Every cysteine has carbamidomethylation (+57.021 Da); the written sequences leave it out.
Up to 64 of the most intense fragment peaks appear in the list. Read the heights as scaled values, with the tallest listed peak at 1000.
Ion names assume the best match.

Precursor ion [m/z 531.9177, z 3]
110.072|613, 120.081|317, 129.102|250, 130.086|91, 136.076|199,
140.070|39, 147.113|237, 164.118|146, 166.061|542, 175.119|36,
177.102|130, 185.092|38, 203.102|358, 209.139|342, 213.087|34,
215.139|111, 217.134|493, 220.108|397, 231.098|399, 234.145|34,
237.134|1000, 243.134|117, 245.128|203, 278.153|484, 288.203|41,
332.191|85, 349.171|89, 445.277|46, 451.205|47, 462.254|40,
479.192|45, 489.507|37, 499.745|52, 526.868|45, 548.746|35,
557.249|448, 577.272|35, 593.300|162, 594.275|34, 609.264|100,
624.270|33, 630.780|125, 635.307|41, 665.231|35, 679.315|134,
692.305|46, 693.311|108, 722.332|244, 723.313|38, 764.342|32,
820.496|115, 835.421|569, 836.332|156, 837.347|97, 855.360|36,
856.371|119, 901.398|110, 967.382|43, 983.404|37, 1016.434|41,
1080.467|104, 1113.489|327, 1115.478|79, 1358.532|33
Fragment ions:
| m/z | ion |
|---|---|
| 110.072 | Imm-H |
| 120.081 | Imm-F |
| 129.102 | y1-H2O |
| 130.086 | y1-NH3 |
| 147.113 | y1 |
| 185.092 | internal PD-CO |
| 209.139 | a2 |
| 213.087 | internal PD |
| 215.139 | internal EL-CO |
| 217.134 | internal PF-CO |
| 237.134 | b2 |
| 243.134 | internal EL |
| 245.128 | internal PF |
| 278.153 | y2 |
| 451.205 | y7²⁺ |
| 557.249 | y9²⁺ |
| 630.780 | y10²⁺ |
| 635.307 | y5 |
| 679.315 | y11²⁺ |
| 723.313 | internal PFPDHE |
| 764.342 | y6 |
| 901.398 | y7 |
| 1016.434 | y8 |
| 1113.489 | y9 |
Best match: VHPFPDHELEDMK
How sure: very high, 99%
PTMs: none; Formula: C71H104N18O22S; Intensity explained: 53%; Cleavages seen: 9 of 12; Taxon: Homo sapiens

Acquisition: The sample was taken from Homo sapiens. The sample: material: peripheral blood mononuclear cell nuclear extract; treatment: none (nuclear proteome); extract: nuclear extract, FASP digest; method: label-free, SAX fractionation; fraction: SAX pH 5. For these spectra the fragmentation method was HCD.